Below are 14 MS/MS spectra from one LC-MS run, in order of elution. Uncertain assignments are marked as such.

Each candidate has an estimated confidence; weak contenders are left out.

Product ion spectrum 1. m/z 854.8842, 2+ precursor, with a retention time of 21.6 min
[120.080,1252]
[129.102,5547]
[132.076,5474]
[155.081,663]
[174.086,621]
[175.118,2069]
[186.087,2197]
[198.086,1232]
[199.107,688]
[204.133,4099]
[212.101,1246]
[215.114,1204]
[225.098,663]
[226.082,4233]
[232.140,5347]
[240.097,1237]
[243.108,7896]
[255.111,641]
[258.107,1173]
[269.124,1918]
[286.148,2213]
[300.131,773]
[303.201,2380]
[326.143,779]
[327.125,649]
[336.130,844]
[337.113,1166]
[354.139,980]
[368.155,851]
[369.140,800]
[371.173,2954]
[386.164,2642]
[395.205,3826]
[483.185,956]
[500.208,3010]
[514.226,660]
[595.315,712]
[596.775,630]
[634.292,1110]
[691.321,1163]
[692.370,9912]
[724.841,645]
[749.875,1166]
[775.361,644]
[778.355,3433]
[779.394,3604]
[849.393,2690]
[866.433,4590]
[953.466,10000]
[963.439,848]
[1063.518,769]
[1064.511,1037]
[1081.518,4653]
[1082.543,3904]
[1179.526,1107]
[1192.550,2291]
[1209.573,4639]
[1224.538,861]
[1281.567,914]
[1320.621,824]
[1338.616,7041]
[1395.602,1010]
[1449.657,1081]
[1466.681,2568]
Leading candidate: not identified
Precursor neutral mass: 1707.754 Da

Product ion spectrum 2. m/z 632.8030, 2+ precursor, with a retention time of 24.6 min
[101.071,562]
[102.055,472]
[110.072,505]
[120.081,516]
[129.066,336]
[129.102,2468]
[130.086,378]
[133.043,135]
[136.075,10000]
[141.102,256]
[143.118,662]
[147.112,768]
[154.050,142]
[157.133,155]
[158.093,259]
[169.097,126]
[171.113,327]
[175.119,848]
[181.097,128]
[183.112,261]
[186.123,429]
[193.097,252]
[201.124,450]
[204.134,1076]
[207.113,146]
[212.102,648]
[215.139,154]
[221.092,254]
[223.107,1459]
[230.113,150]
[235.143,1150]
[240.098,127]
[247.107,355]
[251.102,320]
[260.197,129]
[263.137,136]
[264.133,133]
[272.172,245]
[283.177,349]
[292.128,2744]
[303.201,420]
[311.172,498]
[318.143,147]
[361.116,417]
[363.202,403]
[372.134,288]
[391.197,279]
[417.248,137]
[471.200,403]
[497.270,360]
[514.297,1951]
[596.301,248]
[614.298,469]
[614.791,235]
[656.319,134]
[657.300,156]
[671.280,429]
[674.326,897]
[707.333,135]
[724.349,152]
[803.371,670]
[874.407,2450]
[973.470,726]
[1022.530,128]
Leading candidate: not identified
Precursor neutral mass: 1263.591 Da

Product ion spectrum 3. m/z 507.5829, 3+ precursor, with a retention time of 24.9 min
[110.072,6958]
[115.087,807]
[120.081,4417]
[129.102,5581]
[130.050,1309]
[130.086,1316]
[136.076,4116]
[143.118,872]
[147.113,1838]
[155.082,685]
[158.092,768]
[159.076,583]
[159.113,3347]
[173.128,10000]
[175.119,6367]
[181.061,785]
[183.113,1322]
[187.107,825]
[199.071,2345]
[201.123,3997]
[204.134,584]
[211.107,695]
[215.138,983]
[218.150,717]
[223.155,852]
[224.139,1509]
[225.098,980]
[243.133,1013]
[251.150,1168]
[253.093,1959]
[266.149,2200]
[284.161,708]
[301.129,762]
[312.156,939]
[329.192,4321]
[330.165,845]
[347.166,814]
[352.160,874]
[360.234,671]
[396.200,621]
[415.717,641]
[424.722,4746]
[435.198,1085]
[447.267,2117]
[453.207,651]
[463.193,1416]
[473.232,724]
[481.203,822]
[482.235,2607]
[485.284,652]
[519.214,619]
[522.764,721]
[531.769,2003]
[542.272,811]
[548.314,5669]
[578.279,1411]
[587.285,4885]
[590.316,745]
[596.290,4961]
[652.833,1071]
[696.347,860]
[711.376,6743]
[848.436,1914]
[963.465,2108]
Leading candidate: unidentified
Precursor neutral mass: 1519.727 Da

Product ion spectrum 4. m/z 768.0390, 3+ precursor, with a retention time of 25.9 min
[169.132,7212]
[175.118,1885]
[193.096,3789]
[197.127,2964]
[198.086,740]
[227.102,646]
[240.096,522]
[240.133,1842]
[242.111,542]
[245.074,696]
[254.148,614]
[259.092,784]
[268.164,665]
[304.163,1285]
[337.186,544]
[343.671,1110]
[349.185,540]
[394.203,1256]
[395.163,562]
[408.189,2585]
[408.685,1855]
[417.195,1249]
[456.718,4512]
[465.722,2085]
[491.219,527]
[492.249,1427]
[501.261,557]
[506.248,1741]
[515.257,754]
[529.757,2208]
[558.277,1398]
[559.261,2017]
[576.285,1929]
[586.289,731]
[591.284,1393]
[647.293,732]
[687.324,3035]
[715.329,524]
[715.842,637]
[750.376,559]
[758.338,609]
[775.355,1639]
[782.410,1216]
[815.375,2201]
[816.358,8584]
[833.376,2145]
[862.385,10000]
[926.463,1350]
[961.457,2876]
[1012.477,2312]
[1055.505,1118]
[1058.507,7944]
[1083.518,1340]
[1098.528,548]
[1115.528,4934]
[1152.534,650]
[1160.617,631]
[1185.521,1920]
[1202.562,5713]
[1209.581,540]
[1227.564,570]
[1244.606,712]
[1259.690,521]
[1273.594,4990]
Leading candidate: not identified
Precursor neutral mass: 2301.095 Da

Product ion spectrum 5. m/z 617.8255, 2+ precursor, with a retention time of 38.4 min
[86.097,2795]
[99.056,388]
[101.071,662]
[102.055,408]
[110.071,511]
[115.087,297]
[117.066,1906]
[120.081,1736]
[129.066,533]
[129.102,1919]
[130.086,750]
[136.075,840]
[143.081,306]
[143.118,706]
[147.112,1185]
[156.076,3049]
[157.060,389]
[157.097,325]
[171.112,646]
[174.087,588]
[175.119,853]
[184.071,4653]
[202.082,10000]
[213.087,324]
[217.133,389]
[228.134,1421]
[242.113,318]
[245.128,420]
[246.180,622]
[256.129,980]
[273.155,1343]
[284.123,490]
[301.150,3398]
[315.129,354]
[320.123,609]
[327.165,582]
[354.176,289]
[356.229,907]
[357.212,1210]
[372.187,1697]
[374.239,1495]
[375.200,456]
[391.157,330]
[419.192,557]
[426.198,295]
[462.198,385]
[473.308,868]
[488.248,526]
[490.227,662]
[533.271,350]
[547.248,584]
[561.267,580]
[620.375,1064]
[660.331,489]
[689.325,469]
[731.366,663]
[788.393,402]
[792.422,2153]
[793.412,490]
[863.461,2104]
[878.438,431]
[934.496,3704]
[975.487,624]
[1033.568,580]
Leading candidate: QVGSASLKMEGK 55%; anything else 45%
Precursor neutral mass: 1233.636 Da
Fragment ions: 86.10 is Imm-L/I | 101.07 is a1 | 102.06 is Imm-E | 129.10 is y1-H2O | 130.09 is y1-NH3 | 147.11 is y1 | 228.13 is b2 | 354.18 is b4-H2O | 372.19 is b4 | 426.20 is b5-NH3 | 792.42 is y7 | 863.46 is y8

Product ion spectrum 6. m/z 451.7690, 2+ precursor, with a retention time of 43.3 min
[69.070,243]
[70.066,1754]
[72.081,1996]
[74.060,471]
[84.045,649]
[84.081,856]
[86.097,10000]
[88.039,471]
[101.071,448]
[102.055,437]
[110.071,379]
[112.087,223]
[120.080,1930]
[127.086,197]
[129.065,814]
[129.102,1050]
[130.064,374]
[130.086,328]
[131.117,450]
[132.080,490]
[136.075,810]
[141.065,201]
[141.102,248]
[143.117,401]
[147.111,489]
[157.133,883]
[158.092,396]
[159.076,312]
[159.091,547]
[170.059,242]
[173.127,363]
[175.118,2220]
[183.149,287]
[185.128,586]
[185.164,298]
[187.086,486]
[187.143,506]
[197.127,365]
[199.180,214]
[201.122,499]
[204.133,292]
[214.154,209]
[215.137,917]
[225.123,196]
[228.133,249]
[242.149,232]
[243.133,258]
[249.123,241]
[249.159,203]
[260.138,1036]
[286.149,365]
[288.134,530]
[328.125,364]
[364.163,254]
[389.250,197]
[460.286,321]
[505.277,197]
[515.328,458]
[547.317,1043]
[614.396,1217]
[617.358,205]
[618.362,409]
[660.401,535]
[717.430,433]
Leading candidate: ELLSALTR 80%; anything else 20%
Precursor neutral mass: 901.523 Da
Fragment ions: 74.06 is Imm-T | 84.05 is Imm-E-H2O | 86.10 is Imm-L/I | 102.06 is a1 | 112.09 is Imm-R-NH3 | 158.09 is y1-NH3 | 175.12 is y1 | 215.14 is a2 | 225.12 is b2-H2O | 243.13 is b2 | 389.25 is y3 | 460.29 is y4 | 547.32 is y5 | 660.40 is y6

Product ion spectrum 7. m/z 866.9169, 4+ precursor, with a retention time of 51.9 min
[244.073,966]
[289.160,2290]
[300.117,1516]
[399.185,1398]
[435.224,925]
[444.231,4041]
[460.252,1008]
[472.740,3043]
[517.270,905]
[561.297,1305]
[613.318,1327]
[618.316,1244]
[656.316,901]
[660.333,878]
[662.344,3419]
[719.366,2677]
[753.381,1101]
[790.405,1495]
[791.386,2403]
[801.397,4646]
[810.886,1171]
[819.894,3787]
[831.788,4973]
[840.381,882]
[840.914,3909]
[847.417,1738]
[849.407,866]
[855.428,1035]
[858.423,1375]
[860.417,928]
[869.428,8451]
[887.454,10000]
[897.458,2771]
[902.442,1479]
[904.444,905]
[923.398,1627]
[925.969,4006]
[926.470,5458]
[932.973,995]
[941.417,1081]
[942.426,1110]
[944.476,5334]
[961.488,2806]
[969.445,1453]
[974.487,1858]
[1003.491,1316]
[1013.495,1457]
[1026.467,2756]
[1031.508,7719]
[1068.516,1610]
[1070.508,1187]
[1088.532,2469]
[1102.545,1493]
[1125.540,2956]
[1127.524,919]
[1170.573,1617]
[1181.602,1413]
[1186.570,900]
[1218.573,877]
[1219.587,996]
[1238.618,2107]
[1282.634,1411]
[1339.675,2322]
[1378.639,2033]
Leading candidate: none found
Precursor neutral mass: 3463.638 Da

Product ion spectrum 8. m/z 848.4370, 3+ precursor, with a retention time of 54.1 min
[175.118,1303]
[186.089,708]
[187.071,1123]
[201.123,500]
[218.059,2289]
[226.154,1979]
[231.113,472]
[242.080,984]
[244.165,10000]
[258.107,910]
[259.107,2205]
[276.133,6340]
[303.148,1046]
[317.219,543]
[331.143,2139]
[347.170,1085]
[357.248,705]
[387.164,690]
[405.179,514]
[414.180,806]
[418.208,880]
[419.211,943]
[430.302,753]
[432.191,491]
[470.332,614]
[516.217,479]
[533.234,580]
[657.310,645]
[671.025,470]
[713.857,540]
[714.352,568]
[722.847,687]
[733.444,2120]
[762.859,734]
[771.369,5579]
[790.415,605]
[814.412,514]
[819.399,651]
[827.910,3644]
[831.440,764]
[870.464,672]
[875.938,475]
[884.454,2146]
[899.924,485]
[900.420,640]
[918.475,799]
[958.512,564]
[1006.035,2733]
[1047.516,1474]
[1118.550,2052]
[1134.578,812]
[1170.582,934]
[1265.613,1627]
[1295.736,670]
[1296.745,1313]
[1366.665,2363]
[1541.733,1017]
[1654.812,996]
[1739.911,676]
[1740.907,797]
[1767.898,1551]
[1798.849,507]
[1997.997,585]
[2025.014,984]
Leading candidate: FQAGEPPTNLGANRDYNIDLIPK 90%
Organism: Phaeodactylum tricornutum
Precursor neutral mass: 2542.289 Da
Fragment ions: 226.15 is y2-H2O | 244.17 is y2 | 258.11 is AGE internal | 259.11 is b2-NH3 | 276.13 is b2 | 347.17 is b3 | 357.25 is y3 | 387.16 is b4-NH3 | 470.33 is y4 | 533.23 is b5 | 1006.04 is y18++ | 1134.58 is y21++
Probable second peptide in the scan: C[Carbamidomethyl]GITFAEQC[Carbamidomethyl]AELGIK [z=2] - 218.06 is b2 | 317.22 is y3 | 331.14 is b3 | 430.30 is y4 | 432.19 is b4 | 790.42 is y7 | 1047.52 is y9 | 1118.55 is y10 | 1265.61 is y11 | 1366.67 is y12

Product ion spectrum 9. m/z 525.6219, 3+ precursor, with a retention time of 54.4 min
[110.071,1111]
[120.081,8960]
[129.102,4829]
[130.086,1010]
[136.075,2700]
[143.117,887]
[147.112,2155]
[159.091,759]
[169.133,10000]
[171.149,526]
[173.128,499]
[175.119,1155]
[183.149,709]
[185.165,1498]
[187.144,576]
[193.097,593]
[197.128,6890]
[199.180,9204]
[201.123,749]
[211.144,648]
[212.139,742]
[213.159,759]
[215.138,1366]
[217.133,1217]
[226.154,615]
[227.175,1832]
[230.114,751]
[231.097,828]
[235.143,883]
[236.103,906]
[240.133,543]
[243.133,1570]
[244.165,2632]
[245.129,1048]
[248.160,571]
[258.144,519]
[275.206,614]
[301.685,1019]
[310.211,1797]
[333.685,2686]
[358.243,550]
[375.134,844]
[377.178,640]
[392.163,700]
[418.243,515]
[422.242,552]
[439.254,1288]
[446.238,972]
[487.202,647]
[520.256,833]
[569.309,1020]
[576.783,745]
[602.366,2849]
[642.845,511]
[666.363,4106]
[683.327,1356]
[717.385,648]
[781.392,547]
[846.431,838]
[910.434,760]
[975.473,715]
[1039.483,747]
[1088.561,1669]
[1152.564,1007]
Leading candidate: ASSSVLFDPALPSRK 20%; RGFSANSARLPGVSR 10%; anything else 70%
Precursor neutral mass: 1573.844 Da
Fragment ions for the first candidate: 120.08 is Imm-F | 129.10 is y1-H2O | 130.09 is y1-NH3 | 147.11 is y1 | 235.14 is y4-H2O++ | 975.47 is b10 | 1088.56 is b11

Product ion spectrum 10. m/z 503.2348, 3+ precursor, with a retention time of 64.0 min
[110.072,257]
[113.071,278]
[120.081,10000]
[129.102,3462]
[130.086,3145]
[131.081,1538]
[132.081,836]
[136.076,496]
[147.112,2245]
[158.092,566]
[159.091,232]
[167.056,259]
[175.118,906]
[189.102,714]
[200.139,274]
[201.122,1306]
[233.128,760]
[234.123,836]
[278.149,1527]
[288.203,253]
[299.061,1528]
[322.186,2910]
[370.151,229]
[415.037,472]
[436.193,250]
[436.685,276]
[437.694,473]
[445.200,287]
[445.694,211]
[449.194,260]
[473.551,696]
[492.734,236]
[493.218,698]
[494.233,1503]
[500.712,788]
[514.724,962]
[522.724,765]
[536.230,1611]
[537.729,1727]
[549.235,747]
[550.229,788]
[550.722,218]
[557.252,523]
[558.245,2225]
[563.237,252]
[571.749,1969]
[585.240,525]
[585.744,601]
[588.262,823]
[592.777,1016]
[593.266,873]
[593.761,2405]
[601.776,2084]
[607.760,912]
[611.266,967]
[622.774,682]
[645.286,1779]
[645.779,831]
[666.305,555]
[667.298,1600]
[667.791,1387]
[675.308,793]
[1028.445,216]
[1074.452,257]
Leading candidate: unknown
Precursor neutral mass: 1506.683 Da

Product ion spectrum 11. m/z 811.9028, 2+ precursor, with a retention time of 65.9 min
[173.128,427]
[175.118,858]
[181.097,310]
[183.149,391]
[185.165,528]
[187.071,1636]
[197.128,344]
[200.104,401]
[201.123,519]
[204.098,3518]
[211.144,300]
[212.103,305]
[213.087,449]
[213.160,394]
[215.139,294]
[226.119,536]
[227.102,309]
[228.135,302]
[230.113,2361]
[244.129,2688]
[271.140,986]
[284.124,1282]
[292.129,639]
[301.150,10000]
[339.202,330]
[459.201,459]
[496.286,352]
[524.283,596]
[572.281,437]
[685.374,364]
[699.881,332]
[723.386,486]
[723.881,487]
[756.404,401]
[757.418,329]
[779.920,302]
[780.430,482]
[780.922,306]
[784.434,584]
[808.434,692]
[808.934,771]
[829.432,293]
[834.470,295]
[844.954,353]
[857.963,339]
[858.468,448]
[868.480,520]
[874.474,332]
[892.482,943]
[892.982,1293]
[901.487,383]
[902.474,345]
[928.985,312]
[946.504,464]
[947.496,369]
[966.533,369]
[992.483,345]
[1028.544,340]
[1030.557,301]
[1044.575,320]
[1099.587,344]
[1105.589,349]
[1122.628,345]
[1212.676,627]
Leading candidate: no confident match
Precursor neutral mass: 1621.791 Da

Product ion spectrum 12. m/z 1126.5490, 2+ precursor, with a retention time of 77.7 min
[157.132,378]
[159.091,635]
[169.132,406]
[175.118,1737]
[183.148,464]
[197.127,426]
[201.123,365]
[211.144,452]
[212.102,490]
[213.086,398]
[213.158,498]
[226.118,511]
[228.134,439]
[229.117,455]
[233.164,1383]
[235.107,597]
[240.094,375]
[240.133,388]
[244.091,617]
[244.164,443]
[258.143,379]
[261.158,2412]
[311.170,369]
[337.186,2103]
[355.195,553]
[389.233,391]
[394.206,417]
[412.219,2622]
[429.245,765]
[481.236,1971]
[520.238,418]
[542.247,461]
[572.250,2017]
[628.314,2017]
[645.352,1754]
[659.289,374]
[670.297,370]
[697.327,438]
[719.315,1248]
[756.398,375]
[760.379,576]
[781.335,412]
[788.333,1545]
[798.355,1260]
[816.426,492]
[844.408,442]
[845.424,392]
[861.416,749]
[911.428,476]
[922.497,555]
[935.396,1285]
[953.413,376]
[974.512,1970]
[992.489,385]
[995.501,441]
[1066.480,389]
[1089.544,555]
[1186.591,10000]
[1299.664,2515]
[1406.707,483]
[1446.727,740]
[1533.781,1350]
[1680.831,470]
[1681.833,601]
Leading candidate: unknown
Precursor neutral mass: 2251.083 Da

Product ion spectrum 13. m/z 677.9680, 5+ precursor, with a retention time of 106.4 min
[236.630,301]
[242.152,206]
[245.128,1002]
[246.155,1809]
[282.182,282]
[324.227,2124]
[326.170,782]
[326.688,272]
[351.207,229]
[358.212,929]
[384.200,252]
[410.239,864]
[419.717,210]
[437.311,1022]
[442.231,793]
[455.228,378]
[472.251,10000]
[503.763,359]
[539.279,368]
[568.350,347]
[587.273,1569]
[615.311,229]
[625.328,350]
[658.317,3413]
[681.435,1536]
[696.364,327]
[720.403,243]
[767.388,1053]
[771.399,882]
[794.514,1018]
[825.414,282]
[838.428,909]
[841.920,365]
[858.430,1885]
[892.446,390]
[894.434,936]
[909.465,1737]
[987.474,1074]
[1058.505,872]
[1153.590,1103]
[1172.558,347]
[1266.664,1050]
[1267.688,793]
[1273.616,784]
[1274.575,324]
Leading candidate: no peptide assigned
Precursor neutral mass: 3384.804 Da

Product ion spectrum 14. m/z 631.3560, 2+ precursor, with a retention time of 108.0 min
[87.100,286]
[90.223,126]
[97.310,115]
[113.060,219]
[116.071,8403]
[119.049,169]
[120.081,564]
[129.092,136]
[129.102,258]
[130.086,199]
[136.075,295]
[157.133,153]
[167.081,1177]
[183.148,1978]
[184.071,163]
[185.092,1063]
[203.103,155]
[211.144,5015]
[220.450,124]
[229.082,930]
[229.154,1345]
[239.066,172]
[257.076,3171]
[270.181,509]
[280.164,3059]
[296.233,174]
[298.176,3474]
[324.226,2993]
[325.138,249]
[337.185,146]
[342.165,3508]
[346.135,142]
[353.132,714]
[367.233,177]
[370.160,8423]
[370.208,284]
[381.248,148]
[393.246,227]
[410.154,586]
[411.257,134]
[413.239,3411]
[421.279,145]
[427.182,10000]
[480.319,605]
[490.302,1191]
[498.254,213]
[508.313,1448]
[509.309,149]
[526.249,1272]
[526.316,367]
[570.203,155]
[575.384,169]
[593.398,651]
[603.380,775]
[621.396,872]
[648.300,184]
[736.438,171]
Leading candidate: no peptide assigned
Precursor neutral mass: 1260.697 Da

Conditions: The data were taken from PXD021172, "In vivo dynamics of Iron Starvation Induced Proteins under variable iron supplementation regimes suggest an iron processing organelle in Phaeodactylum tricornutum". Sample organism: Phaeodactylum tricornutum. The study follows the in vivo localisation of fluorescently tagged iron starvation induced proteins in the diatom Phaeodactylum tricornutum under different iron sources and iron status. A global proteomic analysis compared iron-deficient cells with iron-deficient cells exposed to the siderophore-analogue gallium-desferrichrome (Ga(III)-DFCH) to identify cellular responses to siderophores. Digestion: trypsin. MS instrument: Q Exactive Plus.